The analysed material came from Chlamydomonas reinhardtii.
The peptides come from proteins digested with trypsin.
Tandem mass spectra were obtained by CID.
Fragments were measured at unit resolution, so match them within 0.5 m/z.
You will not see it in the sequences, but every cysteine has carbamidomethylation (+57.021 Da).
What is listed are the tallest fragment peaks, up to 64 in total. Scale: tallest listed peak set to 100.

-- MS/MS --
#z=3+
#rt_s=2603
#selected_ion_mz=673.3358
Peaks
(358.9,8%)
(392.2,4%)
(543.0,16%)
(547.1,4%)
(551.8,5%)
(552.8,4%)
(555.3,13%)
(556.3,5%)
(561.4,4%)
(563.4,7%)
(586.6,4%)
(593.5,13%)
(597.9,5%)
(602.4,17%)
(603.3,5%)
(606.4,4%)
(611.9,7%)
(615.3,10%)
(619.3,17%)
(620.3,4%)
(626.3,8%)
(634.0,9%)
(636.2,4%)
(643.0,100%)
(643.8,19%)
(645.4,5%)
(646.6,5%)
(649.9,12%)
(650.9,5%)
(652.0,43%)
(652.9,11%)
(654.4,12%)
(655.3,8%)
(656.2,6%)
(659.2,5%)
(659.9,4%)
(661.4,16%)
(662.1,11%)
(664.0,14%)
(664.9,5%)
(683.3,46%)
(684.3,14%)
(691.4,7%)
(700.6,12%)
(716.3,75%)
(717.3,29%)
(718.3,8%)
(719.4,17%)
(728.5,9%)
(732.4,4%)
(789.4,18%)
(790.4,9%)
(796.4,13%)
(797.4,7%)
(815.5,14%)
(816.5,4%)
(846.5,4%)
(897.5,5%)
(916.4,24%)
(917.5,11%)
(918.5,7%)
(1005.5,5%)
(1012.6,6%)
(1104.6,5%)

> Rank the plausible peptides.
YKDGVLLGCDTLGAYGSTK (99%)

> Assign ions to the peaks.
y4 392.2, y5 555.3, y5 iso1 556.3, b10^2 561.4, b5 563.4, b11^2 611.9, y12^2 615.3, y18^3 619.3, y6 626.3, y7 683.3, y7 iso1 684.3, y14-18^2 719.4, y14^2 728.5, b14^2 732.4, b7 789.4, b7 iso1 790.4, y8 796.4, y8 iso1 797.4, b8 846.5, y9 897.5, y10 1012.6

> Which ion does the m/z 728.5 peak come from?
The ion y14^2 gives the peak at m/z 728.5; it corresponds to the last 14 residues (LLGCDTLGAYGSTK), charge 2+.

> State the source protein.
Proteasome subunit beta (CHLRE_06g280850v5, A8J212), residues 76 to 94.

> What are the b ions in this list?
b5, b7, b8, b10, b11 and b14.